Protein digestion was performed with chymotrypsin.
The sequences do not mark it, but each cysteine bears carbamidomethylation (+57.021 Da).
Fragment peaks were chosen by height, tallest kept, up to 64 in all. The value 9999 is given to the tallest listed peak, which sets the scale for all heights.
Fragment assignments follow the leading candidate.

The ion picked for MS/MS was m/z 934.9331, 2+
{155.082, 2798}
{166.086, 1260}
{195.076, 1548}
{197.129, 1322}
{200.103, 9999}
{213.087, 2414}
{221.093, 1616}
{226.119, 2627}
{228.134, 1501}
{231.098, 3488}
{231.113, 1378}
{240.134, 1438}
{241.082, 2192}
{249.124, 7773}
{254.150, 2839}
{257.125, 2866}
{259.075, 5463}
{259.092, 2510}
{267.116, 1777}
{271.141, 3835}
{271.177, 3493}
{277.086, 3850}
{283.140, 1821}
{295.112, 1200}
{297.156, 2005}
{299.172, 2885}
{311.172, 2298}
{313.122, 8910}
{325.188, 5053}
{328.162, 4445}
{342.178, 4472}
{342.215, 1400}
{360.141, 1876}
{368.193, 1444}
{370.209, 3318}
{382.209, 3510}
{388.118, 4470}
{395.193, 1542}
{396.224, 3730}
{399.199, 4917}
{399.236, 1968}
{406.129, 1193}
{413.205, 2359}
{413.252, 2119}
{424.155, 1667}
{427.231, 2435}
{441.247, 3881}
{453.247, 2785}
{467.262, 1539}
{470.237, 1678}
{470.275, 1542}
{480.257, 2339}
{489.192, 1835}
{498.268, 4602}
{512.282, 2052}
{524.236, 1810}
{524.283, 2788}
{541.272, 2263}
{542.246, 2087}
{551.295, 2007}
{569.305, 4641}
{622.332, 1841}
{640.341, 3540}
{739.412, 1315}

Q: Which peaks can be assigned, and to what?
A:
166.09 → y1
200.10 → b3
228.13 → int AVG
249.12 → y2-CH4SO
271.14 → int GAAA
271.18 → a4
295.11 → y2-H2O
299.17 → b4
313.12 → y2
360.14 → int TEE
388.12 → int EEM[+15.9949]-H2O
399.24 → a6
406.13 → int EEM[+15.9949]
424.16 → y3-H2O
427.23 → b6
470.28 → a7
480.26 → b7-H2O
498.27 → b7
551.30 → b8-H2O
569.31 → b8
622.33 → b9-H2O
640.34 → b9
739.41 → b10

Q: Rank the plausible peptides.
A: GAAVGAAAAVESLTEEEM[+15.9949]F - very high, 99%